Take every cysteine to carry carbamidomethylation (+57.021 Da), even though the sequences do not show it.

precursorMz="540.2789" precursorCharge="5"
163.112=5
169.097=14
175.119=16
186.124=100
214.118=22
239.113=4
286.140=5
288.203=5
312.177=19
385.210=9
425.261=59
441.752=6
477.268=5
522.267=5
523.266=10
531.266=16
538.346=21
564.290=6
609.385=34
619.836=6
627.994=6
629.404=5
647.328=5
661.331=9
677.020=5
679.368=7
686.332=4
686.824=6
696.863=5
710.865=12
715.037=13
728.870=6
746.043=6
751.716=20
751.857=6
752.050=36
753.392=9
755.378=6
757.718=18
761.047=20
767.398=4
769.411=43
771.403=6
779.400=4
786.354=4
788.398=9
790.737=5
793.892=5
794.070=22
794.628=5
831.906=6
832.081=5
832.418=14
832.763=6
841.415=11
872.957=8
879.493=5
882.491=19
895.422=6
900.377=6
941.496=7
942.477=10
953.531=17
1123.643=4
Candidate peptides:
* NVNVQNFHTSW[+3.9949]KDGLALCALIHR (fairly high, 85%)
Modifications: oxidation to kynurenine on W11; Formula: C118H185N37O34S; Calculated mass: 2696.3605 Da; Share of listed intensity explained: 56%; Protein match: Alpha-actinin-3 (Actn3, O88990); Neutral mass: 2696.358 Da; Residues the ladder does not order: N1-V2, T9-K12, G14-L15
Peaks accounted for:
163.112=5 none
169.097=14 none
175.119=16 y1
186.124=100 a2
214.118=22 b2
239.113=4 internal-HT
286.140=5 internal-DGL
288.203=5 none
312.177=19 y2
385.210=9 y6^2
425.261=59 y3
441.752=6 y7^2
477.268=5 y8^2
522.267=5 none
523.266=10 none
531.266=16 none
538.346=21 y4
564.290=6 none
609.385=34 y5
619.836=6 y11^2
627.994=6 y16^3
629.404=5 none
647.328=5 none
661.331=9 none
677.020=5 y17^3
679.368=7 none
686.332=4 none
686.824=6 none
696.863=5 none
710.865=12 none
715.037=13 y18^3
728.870=6 none
746.043=6 none
751.716=20 none
751.857=6 none
752.050=36 none
753.392=9 none
755.378=6 none
757.718=18 y19^3
761.047=20 none
767.398=4 none
769.411=43 y6
771.403=6 none
779.400=4 none
786.354=4 none
788.398=9 none
790.737=5 y20^3
793.892=5 none
794.070=22 none
794.628=5 none
831.906=6 none
832.081=5 none
832.418=14 none
832.763=6 none
841.415=11 none
872.957=8 y15^2
879.493=5 none
882.491=19 y7
895.422=6 none
900.377=6 none
941.496=7 y16^2
942.477=10 none
953.531=17 y8
1123.643=4 y10

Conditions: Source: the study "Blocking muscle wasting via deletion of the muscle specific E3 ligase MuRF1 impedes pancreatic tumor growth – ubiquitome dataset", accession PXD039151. The biological material was derived from Mus musculus. Sample conditions: material: tibialis anterior muscle (pooled); extract: diGly (K-ε-GG) ubiquitin remnant peptide enrichment. Peptides were generated by digestion with trypsin. Tandem mass spectra were obtained on Orbitrap Fusion Lumos by means of HCD fragmentation.